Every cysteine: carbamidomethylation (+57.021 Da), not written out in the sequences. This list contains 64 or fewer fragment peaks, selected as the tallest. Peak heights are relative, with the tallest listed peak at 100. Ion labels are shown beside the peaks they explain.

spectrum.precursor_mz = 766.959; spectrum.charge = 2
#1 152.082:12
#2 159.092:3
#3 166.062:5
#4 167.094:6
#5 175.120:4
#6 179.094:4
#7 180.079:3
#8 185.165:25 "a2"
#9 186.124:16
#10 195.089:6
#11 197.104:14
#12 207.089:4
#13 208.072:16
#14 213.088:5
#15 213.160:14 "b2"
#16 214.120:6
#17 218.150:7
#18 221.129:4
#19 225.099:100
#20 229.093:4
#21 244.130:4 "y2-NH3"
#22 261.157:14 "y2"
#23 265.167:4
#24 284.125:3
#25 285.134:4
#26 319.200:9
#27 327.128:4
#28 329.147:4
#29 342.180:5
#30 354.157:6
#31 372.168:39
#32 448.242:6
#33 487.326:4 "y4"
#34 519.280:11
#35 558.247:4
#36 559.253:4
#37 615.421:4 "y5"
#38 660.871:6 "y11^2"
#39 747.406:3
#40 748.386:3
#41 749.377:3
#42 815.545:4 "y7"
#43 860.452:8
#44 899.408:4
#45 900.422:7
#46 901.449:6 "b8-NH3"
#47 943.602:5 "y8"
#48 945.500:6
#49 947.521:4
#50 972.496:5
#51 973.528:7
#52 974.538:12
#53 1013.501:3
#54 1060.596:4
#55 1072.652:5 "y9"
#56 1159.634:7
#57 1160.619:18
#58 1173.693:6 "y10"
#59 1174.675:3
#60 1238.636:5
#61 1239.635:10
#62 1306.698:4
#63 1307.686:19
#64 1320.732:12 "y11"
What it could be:
1) VIFTEQTVKLINK	99%
PTMs: none | Chemical formula: C71H121N17O20 | Calculated mass: 1531.8974 Da | Bond coverage: 8 of 12 | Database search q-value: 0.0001 | Neutral mass: 1531.903 Da
Probable second peptide in the scan: SHFWLNNIAETAK [z=2] - 218.150: y2; 225.099: b2; 319.200: y3; 372.168: b3; 448.242: y4; 519.280: y5; 558.247: b4; 860.452: y8

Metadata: This sample is of Bombyx mori origin. Sample details: material: whole animal; time: pupa, day 3 post-pupation; stage: pupa. For digestion, trypsin was used. MS2 spectra: HCD, acquired on Orbitrap Exploris 480.